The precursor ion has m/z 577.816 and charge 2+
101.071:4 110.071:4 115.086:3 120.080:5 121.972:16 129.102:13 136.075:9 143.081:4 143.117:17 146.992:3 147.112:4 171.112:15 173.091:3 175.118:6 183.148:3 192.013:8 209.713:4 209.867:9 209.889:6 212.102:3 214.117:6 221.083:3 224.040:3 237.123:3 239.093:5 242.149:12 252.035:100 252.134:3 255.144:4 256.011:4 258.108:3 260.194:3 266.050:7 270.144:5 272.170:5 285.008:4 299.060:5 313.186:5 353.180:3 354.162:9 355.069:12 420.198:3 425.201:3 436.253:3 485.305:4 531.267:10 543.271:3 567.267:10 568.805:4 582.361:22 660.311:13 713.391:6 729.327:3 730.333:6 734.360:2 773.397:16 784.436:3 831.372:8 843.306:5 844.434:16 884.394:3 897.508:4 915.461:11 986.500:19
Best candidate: QELAMPPQIK
Match confidence: 90%
Modifications: none
Elemental formula: C51H87N13O15S
Monoisotopic mass: 1153.6165 Da
Share of listed intensity explained: 16%
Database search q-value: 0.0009
Ion assignments:
101.071 4 a(1)
110.071 4 n/a
115.086 3 n/a
120.080 5 n/a
121.972 16 n/a
129.102 13 y(1)-18
136.075 9 n/a
143.081 4 n/a
143.117 17 n/a
146.992 3 n/a
147.112 4 y(1)
171.112 15 n/a
173.091 3 n/a
175.118 6 n/a
183.148 3 n/a
192.013 8 n/a
209.713 4 n/a
209.867 9 n/a
209.889 6 n/a
212.102 3 n/a
214.117 6 n/a
221.083 3 n/a
224.040 3 n/a
237.123 3 n/a
239.093 5 n/a
242.149 12 n/a
252.035 100 n/a
252.134 3 n/a
255.144 4 n/a
256.011 4 n/a
258.108 3 b(2)
260.194 3 y(2)
266.050 7 n/a
270.144 5 n/a
272.170 5 n/a
285.008 4 n/a
299.060 5 n/a
313.186 5 n/a
353.180 3 b(3)-18
354.162 9 b(3)-17
355.069 12 n/a
420.198 3 n/a
425.201 3 b(4)-17
436.253 3 n/a
485.305 4 y(4)
531.267 10 n/a
543.271 3 n/a
567.267 10 n/a
568.805 4 precursor-18^2
582.361 22 y(5)
660.311 13 n/a
713.391 6 y(6)
729.327 3 n/a
730.333 6 n/a
734.360 2 n/a
773.397 16 n/a
784.436 3 y(7)
831.372 8 n/a
843.306 5 n/a
844.434 16 n/a
884.394 3 n/a
897.508 4 y(8)
915.461 11 n/a
986.500 19 n/a
Likely also present: AVAAALEQMPR (2+, m/z 578.81): b(2) 171.11, y(1) 175.12, b(3) 242.15, y(2) 272.17, b(4) 313.19, y(4) 531.27, y(5) 660.31, y(6) 773.40, y(7) 844.43, y(8) 915.46, y(9) 986.50

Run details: Protease for the digest: trypsin. Mass spectrometer used: Q Exactive HF.